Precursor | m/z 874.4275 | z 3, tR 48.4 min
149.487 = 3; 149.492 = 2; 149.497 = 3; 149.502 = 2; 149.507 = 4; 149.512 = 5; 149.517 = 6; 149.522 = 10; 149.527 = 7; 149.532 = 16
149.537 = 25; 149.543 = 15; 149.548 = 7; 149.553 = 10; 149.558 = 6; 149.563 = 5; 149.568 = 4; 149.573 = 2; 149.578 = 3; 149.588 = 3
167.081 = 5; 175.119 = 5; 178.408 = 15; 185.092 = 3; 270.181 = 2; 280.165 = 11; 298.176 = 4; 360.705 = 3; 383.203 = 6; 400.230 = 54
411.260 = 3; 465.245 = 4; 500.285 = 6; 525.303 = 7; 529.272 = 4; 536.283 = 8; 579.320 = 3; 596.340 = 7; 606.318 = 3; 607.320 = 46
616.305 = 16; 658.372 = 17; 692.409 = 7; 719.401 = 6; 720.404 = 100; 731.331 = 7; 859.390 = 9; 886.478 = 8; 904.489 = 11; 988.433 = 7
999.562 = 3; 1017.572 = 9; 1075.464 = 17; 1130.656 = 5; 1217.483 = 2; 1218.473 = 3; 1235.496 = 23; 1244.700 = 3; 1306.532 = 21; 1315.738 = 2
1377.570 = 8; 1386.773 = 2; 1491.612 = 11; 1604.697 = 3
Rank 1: (tmtpro)-C(cam)AAIPSLLNAAC(cam)SEQDSEPGAR
Est. probability: 0.99
Modifications: a TMTpro tag on the N-terminus, carbamidomethylation on C1 and carbamidomethylation on C12
Chemical formula: C101[13C]7H178N30[15N]2O39S2
Calculated mass: 2620.2546 Da
Mass error: +2.3 ppm
Bond coverage: 18 of 21
From protein: Mediator of RNA polymerase II transcription subunit 12 (MED12, Q93074)
Protein's organism: Homo sapiens
Measured neutral mass: 2620.261 Da
Fragment assignments: [(167.081, "internal-PS-H2O"), (175.119, "y1+"), (185.092, "internal-PS"), (280.165, "internal-IPS-H2O"), (298.176, "internal-IPS"), (383.203, "y4-NH3+"), (400.230, "y4+"), (411.260, "internal-IPSL"), (465.245, "b1+"), (525.303, "internal-PSLLN"), (529.272, "y5+"), (536.283, "b2+"), (579.320, "a3+"), (596.340, "internal-PSLLNA"), (607.320, "b3+"), (616.305, "y6+"), (692.409, "a4+"), (720.404, "b4+"), (731.331, "y7+"), (859.390, "y8+"), (886.478, "b6-H2O+"), (904.489, "b6+"), (988.433, "y9+"), (999.562, "b7-H2O+"), (1017.572, "b7+"), (1075.464, "y10+"), (1130.656, "b8+"), (1217.483, "y11-H2O+"), (1218.473, "y11-NH3+"), (1235.496, "y11+"), (1244.700, "b9+"), (1306.532, "y12+"), (1315.738, "b10+"), (1377.570, "y13+"), (1386.773, "b11+"), (1491.612, "y14+"), (1604.697, "y15+")]

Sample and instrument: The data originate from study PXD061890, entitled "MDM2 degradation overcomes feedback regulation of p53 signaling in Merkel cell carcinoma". The biological material was derived from Homo sapiens. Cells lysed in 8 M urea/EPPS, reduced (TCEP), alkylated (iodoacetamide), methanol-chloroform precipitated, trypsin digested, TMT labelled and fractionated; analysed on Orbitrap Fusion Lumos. Enzyme used for proteolysis: trypsin. These are HCD spectra acquired on Orbitrap Fusion Lumos.